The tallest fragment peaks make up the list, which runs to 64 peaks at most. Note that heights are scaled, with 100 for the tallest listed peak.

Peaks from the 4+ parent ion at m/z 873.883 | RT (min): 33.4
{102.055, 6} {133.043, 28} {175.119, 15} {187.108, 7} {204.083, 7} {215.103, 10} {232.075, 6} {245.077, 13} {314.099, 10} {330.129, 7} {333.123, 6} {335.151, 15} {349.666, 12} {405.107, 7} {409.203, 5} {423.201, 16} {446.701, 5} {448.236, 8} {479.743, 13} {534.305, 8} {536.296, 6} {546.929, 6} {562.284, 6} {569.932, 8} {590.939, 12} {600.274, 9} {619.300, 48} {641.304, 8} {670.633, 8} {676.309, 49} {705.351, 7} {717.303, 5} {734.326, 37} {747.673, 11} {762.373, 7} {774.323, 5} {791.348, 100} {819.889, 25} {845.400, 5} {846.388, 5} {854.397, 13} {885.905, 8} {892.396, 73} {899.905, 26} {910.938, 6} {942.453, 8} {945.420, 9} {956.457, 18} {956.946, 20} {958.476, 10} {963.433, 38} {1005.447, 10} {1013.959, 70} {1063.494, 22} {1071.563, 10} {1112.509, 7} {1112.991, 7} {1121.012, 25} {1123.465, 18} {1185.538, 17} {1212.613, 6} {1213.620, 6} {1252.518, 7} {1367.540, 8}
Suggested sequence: (tmt)-C(cam)NHGFILSHNNDC(cam)IDVDEC(cam)ATGN(deam)GNLC(cam)R - almost certain
Modifications: a TMT 6/10/11-plex tag on the N-terminus, carbamidomethylation on C1, carbamidomethylation on C13, carbamidomethylation on C19, deamidation on N23 and carbamidomethylation on C27 | Chemical formula: C137[13C]4H219N44[15N]O51S4 | Calculated mass: 3491.4914 Da | Protein match: Fibrillin-1 (Fbn1, A6HPX0) | Taxon: Rattus norvegicus | Observed mass: 3491.503 Da | Residues the ladder does not order: C1-H3, S8-N10, I14-D15, G24-N25
Matched peaks:
mz,ion
175.119,y1
335.151,y2
448.236,y3
619.300,y5
734.326,y6
791.348,y7
892.396,y8
446.701,y8 2+
963.433,y9
1123.465,y10
1252.518,y11
1367.540,y12
641.304,b3
349.666,b4 2+
845.400,b5
423.201,b5 2+
958.476,b6
479.743,b6 2+
1071.563,b7
705.351,b10 2+
762.373,b11 2+
819.889,b12 2+
546.929,b12 3+
899.905,b13 2+
600.274,b13 3+
1013.959,b15 2+
676.309,b15 3+
1063.494,b16 2+
1121.012,b17 2+
747.673,b17 3+
1185.538,b18 2+
717.303,y6-NH3
774.323,y7-NH3
945.420,y9-H2O
1005.447,b15-NH3 2+
187.108,internal-DV-CO
215.103,internal-DV
232.075,internal-C(cam)A
245.077,internal-DE
330.129,internal-DVD
333.123,internal-C(cam)AT
405.107,internal-DEC(cam)
102.055,immonium E
133.043,immonium C(cam)

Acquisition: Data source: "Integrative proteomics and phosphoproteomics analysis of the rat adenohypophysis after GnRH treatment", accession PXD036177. Species sampled: Rattus norvegicus. Experimental condition: material: adenohypophysis; multiplexed conditions: negative control and GnRH (gonadorelin) treated. The digesting enzyme was trypsin. Instrument: Q Exactive HF, HCD.